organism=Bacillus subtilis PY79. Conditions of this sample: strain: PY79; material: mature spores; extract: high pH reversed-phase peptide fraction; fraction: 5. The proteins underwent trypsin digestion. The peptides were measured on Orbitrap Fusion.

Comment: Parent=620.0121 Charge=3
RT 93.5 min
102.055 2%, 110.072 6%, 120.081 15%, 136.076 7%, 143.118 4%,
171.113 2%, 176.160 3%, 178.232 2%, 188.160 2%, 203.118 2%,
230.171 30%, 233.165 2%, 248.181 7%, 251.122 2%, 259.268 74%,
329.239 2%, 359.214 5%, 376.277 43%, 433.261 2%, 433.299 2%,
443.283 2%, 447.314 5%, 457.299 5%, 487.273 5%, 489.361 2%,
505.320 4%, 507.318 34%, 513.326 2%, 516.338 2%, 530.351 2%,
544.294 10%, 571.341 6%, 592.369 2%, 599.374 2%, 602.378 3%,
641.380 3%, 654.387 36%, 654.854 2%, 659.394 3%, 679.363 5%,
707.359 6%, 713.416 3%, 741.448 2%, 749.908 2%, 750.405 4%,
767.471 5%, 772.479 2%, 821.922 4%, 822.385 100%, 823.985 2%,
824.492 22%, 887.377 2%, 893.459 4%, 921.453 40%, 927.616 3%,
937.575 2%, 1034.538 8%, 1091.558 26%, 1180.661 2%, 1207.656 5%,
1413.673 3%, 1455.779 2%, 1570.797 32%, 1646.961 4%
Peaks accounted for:
ion	m/z
b5	822.385
y1	376.277
b6	921.453
y3	654.387
y2	507.318
cleaved tag	230.171
b8	1091.558
y5	824.492
immonium F	120.081
b3	544.294
b7	1034.538
immonium Y	136.076
b4	707.359
b2	487.273
b1	359.214
y4	767.471
a4	679.363
y11^2	750.405
a6	893.459
int. IG-CO	143.118
int. IG	171.113
y6	937.575
immonium E	102.055
Candidate sequences: {"(+229.16)-EQGYDVIGIFMK(+229.16)": 0.99}
Modifications: a TMT 6/10/11-plex tag on the N-terminus and a TMT 6/10/11-plex tag on K12
Chemical formula: C80[13C]8H138N16[15N]2O23S
Calculated monoisotopic mass: 1857.0112 Da
Precursor error: +1.8 ppm
Explained intensity: 66%
Bond coverage: 11 of 11
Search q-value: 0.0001
Precursor neutral mass: 1857.014 Da
Residues whose order the peaks leave open: none